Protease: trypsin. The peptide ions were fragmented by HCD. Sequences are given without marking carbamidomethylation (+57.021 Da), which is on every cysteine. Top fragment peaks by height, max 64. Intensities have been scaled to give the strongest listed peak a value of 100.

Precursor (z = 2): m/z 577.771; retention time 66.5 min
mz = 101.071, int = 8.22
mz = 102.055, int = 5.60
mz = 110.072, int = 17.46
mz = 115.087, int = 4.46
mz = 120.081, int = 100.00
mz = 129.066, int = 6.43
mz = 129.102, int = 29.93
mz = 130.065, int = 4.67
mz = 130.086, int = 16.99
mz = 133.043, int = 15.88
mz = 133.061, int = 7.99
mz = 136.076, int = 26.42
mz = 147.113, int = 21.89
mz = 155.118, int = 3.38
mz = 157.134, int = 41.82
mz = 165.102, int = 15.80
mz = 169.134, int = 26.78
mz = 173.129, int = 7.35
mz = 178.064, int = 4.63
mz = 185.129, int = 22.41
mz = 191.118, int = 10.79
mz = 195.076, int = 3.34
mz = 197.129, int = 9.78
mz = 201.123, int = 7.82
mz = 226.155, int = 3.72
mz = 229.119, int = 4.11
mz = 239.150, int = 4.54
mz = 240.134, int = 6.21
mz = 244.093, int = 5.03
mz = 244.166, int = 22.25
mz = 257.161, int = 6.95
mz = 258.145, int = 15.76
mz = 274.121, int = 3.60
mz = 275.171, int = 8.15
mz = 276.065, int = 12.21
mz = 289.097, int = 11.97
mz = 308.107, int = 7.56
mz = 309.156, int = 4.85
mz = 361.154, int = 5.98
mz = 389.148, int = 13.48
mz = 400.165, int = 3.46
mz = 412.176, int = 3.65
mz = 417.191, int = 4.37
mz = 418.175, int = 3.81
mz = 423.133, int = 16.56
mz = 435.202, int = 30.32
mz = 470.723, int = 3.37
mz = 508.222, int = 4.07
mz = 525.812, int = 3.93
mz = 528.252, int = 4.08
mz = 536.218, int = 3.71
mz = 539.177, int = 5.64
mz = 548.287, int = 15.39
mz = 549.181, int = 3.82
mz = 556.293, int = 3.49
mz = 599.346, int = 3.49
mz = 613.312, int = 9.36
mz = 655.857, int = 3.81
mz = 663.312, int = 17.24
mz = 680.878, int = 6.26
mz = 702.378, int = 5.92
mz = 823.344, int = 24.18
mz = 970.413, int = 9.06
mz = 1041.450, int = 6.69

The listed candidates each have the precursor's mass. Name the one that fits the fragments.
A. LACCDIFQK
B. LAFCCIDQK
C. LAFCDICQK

C, which is LAFCDICQK.

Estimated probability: 99%
Labelled peaks:
  101.071 imm(Q)
  120.081 imm(F)
  129.102 y1-H2O+
  130.086 y1-NH3+
  133.043 imm(C(cam))
  147.113 y1+
  157.134 a2+
  185.129 b2+
  201.123 internal DI-CO
  229.119 internal DI
  257.161 y2-H2O+
  258.145 y2-NH3+
  274.121 internal IC
  275.171 y2+
  276.065 internal CD
  289.097 internal CQ
  308.107 internal FC
  389.148 internal CDI
  412.176 y6++
  417.191 y3-H2O+
  418.175 y3-NH3+
  423.133 internal FCD
  435.202 y3+
  536.218 internal FCDI
  548.287 y4+
  549.181 internal CDIC
  663.312 y5+
  823.344 y6+
  970.413 y7+
  1041.450 y8+